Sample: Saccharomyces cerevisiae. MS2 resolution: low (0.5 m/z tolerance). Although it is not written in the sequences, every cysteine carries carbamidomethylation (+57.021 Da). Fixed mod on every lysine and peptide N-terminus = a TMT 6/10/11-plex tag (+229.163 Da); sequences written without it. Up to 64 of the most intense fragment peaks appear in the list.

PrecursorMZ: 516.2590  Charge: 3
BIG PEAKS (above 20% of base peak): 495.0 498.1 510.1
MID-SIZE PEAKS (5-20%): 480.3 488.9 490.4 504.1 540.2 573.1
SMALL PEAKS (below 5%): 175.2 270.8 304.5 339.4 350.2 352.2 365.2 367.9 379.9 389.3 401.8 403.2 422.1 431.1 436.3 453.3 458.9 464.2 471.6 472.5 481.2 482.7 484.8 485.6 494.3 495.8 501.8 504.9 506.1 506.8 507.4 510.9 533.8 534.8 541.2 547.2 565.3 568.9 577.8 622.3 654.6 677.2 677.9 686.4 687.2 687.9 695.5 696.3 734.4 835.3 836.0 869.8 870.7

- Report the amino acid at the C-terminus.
  Residue: arginine (R).

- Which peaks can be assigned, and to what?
  b7-H2O++ (495.0), precursor-H2O+++ (510.1), y4+ (540.2), b7++ (504.1), y4+ M+1 (541.2), y3+ (403.2), y6++ (367.9), b9++ (622.3), y4++ (270.8), y5+ (677.2), b3+ (565.3), y5++ (339.4)

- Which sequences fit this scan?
  YATM[Oxidation]TGHHVER, probability 99%

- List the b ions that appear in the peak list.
  b3, b7 and b9.

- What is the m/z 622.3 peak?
  m/z 622.3 represents b9++, namely the first 9 residues (YATMTGHHV), charge 2+.

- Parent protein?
  Isoleucine--tRNA ligase, cytoplasmic (ILS1, P09436), residues 70 to 80.